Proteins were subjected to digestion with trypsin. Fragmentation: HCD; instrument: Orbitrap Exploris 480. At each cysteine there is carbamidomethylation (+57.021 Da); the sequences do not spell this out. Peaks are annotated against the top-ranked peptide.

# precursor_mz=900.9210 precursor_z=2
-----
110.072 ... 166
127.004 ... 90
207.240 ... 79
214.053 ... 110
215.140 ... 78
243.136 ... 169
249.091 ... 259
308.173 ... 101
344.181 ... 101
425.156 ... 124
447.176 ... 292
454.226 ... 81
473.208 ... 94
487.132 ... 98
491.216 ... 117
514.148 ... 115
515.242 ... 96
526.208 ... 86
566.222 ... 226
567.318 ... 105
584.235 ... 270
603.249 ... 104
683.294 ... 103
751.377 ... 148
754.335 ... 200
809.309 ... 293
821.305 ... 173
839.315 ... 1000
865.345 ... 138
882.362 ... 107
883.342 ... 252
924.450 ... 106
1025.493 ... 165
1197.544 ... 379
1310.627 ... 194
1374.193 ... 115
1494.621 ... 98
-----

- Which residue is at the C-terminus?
  S = serine.

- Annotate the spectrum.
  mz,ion
447.176,y4
584.235,y5 +H
683.294,y6 +V
754.335,y7 +A
924.450,y9 +AV
1025.493,y10 +T
1197.544,y12 +GD
1310.627,y13 +L
243.136,b2 +IE
344.181,b3 +T
491.216,b4 +M[Oxidation]
566.222,y5-H2O
473.208,b4-H2O
215.140,a2
249.091,internal-TM[Oxidation]
308.173,internal-AVH
110.072,H immonium

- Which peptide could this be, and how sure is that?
  1) IETM[Oxidation]LGDTAVAVHPEDS - high

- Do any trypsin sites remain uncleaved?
  Missed sites: 0.